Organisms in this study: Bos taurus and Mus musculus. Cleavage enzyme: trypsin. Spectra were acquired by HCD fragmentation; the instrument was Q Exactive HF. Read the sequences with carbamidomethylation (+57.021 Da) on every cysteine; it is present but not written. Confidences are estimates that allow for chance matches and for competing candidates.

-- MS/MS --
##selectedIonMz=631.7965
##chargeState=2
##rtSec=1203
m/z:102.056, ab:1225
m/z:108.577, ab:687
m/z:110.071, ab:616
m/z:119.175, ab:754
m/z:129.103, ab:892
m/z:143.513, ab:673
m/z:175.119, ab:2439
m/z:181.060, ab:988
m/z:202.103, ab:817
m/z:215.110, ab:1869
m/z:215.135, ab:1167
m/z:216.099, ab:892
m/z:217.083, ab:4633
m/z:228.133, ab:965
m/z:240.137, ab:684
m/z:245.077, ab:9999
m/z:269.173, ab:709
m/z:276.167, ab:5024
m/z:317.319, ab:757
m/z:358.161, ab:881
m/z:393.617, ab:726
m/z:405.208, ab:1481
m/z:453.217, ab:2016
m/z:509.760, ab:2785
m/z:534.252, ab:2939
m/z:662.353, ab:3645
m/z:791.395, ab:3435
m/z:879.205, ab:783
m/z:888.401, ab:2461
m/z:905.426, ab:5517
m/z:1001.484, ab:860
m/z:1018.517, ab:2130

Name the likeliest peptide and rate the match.
1. DELNEKEETR (prob. 99%)

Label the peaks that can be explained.
imm. E at 102.056, y1 at 175.119, a2 at 217.083, internal LN at 228.133, b2 at 245.077, y2 at 276.167, b3 at 358.161, y3 at 405.208, y7^2+ at 453.217, y8^2+ at 509.760, y4 at 534.252, y5 at 662.353, y6 at 791.395, y7-NH3 at 888.401, y7 at 905.426, y8-NH3 at 1001.484, y8 at 1018.517

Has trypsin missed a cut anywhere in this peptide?
The number of missed sites is 1: after K6.

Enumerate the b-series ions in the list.
b2 and b3.